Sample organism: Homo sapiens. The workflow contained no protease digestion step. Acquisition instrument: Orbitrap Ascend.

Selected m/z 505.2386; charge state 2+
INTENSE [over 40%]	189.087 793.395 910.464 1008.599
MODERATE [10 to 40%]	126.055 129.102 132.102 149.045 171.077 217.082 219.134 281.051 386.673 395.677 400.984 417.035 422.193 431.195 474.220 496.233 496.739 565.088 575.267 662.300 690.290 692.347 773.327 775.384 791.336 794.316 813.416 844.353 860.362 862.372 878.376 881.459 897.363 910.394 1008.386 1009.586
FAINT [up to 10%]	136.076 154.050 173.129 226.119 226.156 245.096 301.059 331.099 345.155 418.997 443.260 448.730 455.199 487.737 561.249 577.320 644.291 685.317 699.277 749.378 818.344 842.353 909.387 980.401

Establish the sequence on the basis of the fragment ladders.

Neutral mass 1008.463 Da (precursor m/z 505.2386, 2+).

The y series is read from the C-terminus and starts from water plus a proton (19.018):
y1 132.102: +113.084 = L/I
y2 219.134: +87.032 = S
y(n) 577.320: +358.186 = a gap (residues unknown)
y(n) 692.347: +115.027 = D
y(n) 793.395: +101.048 = T
The gap from the last y ion to the whole peptide (MH+) is 216.07, which corresponds to a mass that would fit C + L/I, or D + T, or E + S

b series | from N-terminus | start H+ (1.007):
b2 217.082: +216.075 = a mass that would fit C + L/I, or D + T, or E + S
b(n) 561.249: +344.167 = a gap (residues unknown)
b(n) 690.290: +129.041 = E
b(n) 791.336: +101.046 = T
b(n) 878.376: +87.040 = S
What remains between the final b ion and the whole peptide (MH+, less water)? 113.08 = L/I

Between the cleavages of b 561.249 and y 577.320, by the precursor mass: 128.09 = K

Sequence with mass gaps: <216.075>TDKETSL. I and L are not distinguished.

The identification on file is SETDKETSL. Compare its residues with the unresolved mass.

Gap 216.075 -> SE (216.075)
Calculated mass 1008.461 Da; observed 1008.463 Da.

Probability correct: 99%
Identified fragments: 132.10 (y1); 189.09 (a2); 217.08 (b2); 219.13 (y2); 474.22 (ETDK internal); 496.23 (precursor-H2O++); 561.25 (b5); 577.32 (y5); 662.30 (a6); 690.29 (b6); 692.35 (y6); 773.33 (b7-H2O); 775.38 (y7-H2O); 791.34 (b7); 793.40 (y7); 860.36 (b8-H2O); 878.38 (b8)